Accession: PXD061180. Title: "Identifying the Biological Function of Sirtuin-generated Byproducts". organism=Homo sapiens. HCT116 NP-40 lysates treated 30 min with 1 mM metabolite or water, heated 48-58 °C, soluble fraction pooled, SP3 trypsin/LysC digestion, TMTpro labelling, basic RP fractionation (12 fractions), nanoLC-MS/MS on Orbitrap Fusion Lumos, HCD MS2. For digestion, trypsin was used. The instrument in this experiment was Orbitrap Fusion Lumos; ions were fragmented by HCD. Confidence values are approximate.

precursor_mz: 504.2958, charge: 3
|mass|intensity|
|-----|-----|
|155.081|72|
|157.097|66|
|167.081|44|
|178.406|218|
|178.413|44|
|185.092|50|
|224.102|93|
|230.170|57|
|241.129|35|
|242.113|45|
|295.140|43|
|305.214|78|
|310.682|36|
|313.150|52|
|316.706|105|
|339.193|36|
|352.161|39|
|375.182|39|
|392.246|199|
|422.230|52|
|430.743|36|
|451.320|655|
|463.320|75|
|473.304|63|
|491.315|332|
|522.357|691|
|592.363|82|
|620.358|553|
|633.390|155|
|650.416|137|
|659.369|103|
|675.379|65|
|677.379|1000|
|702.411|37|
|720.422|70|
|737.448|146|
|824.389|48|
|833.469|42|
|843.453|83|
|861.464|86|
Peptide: [TMTpro]-SVEGPSQAK[TMTpro]
Conf.: confident
Elemental formula: C53[13C]14H113N13[15N]4O21; Calculated monoisotopic mass: 1509.8648 Da; Precursor error: +0.5 ppm; Bond coverage: 8 of 8; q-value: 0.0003; From protein: Filamin-A (FLNA, P21333); Residues: 612-620; Taxon: Homo sapiens; Specificity: one end was not made by the enzyme
Annotation: 677.379 (b4) | 522.357 (y2) | 451.320 (y1) | 620.358 (b3) | 491.315 (b2) | 392.246 (b1) | 633.390 (y3-NH3) | 737.448 (y4) | 650.416 (y3) | 659.369 (b4-H2O) | 224.102 (internal GPS-H2O) | 861.464 (b6) | 843.453 (b6-H2O) | 592.363 (a3) | 305.214 (cleaved tag) | 463.320 (a2) | 155.081 (internal GP) | 720.422 (y4-NH3) | 157.097 (internal PS-CO) | 473.304 (b2-H2O) | 313.150 (internal PSQ) | 185.092 (internal PS) | 242.113 (internal GPS) | 167.081 (internal PS-H2O) | 295.140 (internal PSQ-H2O) | 833.469 (a6)